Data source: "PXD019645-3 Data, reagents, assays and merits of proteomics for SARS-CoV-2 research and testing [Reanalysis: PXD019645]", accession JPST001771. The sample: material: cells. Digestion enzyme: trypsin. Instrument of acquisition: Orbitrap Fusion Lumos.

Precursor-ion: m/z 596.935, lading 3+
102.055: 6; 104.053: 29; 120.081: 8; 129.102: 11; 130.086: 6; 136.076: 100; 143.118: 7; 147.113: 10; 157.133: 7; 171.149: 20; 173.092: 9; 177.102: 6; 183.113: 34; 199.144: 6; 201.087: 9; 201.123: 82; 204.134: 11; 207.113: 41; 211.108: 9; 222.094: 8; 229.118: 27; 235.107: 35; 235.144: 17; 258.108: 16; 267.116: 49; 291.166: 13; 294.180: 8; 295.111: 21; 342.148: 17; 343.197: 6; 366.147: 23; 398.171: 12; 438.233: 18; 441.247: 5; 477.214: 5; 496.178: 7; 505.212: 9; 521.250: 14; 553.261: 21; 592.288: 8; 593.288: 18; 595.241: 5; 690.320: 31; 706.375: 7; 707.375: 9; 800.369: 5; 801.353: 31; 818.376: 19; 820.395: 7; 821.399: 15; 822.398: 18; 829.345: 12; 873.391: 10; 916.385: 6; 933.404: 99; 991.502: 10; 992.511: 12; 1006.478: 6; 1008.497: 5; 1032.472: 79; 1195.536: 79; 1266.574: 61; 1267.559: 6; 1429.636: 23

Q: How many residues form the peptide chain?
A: The peptide has 15 residues.

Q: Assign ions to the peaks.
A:
  147.113 y1
  204.134 y2
  291.166 y3
  438.233 y4
  553.261 y5
  690.320 y6
  818.376 y7
  933.404 y8
  1032.472 y9
  1195.536 y10
  1266.574 y11
  1429.636 y12
  477.214 y12+++
  229.118 b2
  129.102 y1-H2O
  130.086 y1-NH3
  800.369 y7-H2O
  801.353 y7-NH3
  916.385 y8-NH3
  211.108 b2-H2O
  342.148 b3-H2O
  505.212 b4-H2O
  102.055 a1
  201.123 a2
  207.113 int(YA-CO)
  235.107 int(YA)
  267.116 int(MY-CO)
  295.111 int(MY)
  366.147 int(MYA)
  398.171 int(YAY)
  496.178 int(DQHD)
  104.053 Imm-M
  120.081 Imm-F
  136.076 Imm-Y

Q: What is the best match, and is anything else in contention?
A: EVMYAYVDQHDFSGK 0.99